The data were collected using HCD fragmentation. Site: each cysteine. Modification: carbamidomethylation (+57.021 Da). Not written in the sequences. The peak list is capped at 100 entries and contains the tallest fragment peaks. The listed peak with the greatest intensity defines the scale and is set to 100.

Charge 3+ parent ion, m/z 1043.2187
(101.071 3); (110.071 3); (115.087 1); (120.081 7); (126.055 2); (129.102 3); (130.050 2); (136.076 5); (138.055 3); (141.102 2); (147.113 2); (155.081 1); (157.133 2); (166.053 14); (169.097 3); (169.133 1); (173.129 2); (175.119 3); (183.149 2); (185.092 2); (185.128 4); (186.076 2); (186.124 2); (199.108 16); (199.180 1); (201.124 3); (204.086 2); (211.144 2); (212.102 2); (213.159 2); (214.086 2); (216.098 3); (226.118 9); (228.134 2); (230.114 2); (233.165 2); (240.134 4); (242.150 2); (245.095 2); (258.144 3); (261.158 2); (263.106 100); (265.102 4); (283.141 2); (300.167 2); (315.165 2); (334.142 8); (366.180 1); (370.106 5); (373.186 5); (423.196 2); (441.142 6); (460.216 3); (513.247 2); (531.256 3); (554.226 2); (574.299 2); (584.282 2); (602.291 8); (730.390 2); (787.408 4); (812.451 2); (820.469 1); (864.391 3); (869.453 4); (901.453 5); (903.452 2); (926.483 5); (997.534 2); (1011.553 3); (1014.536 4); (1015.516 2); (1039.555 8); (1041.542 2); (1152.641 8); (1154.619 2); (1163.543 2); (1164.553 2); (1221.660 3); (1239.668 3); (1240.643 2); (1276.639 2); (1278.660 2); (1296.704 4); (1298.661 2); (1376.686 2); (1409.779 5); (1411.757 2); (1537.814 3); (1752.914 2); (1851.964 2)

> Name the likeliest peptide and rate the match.
GSLFLVDHGILSGIQTNVINGKPQFSAAPM(ox)
P(correct): 0.99

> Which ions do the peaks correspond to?
imm. Q 101.071
imm. H 110.071
imm. F 120.081
internal AP-CO 141.102
y1 166.053
internal AP 169.097
internal SL-CO 173.129
internal GK 186.124
y2-CH4SO 199.108
internal SL 201.124
internal QT-H2O 212.102
internal LV 213.159
internal TN 216.098
internal PQ 226.118
internal IN 228.134
internal QT 230.114
internal LF-CO 233.165
b3-H2O 240.134
internal IQ 242.150
y2-H2O 245.095
b3 258.144
internal LF 261.158
y2 263.106
internal NGK 300.167
internal TNV 315.165
y3 334.142
internal PQF 373.186
internal DHGI 423.196
internal PQFS 460.216
internal PQFSA 531.256
internal PQFSAA 602.291
y8 864.391
b8 869.453
b9 926.483
b10 1039.555
b11 1152.641
y11 1163.543
y11 isotope 1164.553
b12-H2O 1221.660
b12 1239.668
y12 1276.639
b13-H2O 1278.660
b13 1296.704
b14 1409.779
b15 1537.814
b17 1752.914
b18 1851.964

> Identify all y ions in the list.
y1, y2, y3, y8, y11 and y12.

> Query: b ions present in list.
b3, b8, b9, b10, b11, b12, b13, b14, b15, b17 and b18.

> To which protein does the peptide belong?
Polyunsaturated fatty acid lipoxygenase ALOX15B (ALOX15B, O15296), residues 285 to 314.